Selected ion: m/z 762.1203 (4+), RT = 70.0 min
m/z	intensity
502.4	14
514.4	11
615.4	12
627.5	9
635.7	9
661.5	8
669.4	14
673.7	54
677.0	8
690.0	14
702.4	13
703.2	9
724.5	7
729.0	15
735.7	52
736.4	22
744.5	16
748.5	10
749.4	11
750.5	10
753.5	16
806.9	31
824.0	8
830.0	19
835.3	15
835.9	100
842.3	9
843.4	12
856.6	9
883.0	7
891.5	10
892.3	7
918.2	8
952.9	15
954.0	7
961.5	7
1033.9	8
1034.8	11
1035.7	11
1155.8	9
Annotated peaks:
635.7,y15 3+
661.5,y10 2+
690.0,y16 3+
735.7,y17 3+
736.4,y5
835.9,y20 3+
842.3,b7
918.2,b22 3+
952.9,y15 2+
1033.9,y16 2+
1155.8,b19 2+
Best match: (-17.03)-QEDWSNVHYLTRPDLSQQEKQWFK
Certainty: 90%
Could also be: none in contention
Modified residues: cyclisation to pyroglutamate on the N-terminus; Precursor error: +3.4 ppm; Intensity explained: 40%

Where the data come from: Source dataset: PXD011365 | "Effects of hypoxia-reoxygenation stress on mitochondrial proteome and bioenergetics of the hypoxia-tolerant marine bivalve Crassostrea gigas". Source species: Magallana gigas. Conditions of this sample: material: gill mitochondria. Proteolysis was carried out with trypsin. Fragmentation type: CID. Fragment masses are of low resolution, good to about 0.5 m/z.